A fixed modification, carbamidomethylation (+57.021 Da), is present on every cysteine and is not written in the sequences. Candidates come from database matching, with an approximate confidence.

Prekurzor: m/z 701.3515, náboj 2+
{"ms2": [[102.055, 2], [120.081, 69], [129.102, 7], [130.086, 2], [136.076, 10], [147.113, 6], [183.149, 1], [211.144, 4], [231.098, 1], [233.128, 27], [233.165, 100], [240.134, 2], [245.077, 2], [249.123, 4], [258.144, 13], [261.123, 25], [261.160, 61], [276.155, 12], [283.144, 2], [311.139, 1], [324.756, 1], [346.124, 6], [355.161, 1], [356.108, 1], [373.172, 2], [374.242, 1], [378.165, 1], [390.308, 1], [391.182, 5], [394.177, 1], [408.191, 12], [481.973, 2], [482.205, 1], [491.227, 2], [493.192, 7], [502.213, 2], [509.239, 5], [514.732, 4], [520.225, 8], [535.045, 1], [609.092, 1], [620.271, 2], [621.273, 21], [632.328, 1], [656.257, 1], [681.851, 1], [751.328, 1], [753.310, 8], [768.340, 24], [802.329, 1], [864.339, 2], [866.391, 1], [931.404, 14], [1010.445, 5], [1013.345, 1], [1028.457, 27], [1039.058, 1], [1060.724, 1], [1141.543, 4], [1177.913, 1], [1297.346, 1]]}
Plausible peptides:
1) FLLPYFTEDEK (confidence 99%)
PTMs: none | Formula: C68H96N12O20 | Monoisotopic mass: 1400.6864 Da | Precursor mass error: +1.5 ppm | Matched intensity: 93% | Bonds covered: 9 of 10 | From protein: Klotho (KL, Q9UEF7) | Protein positions: 784-794 | Protein's organism: Homo sapiens | Order not fixed by the main ion series: F1-L2
Annotated peaks: 147.113: y1 | 276.155: y2 | 391.182: y3 | 520.225: y4 | 621.273: y5 | 311.139: y5^2 | 768.340: y6 | 931.404: y7 | 1028.457: y8 | 514.732: y8^2 | 1141.543: y9 | 261.160: b2 | 374.242: b3 | 129.102: y1-18 | 130.086: y1-17 | 258.144: y2-18 | 373.172: y3-18 | 502.213: y4-18 | 1010.445: y8-18 | 233.165: a2 | 183.149: LP-28 internal | 211.144: LP internal | 231.098: TE internal | 233.128: PY-28 internal | 245.077: ED internal | 249.123: FT internal | 261.123: PY internal | 346.124: TED internal | 378.165: FTE internal | 408.191: PYF internal | 493.192: FTED internal | 509.239: PYFT internal | 753.310: PYFTED internal | 102.055: imm. E | 120.081: imm. F | 136.076: imm. Y

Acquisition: The biological source of the sample is Homo sapiens. Acquired with HCD fragmentation.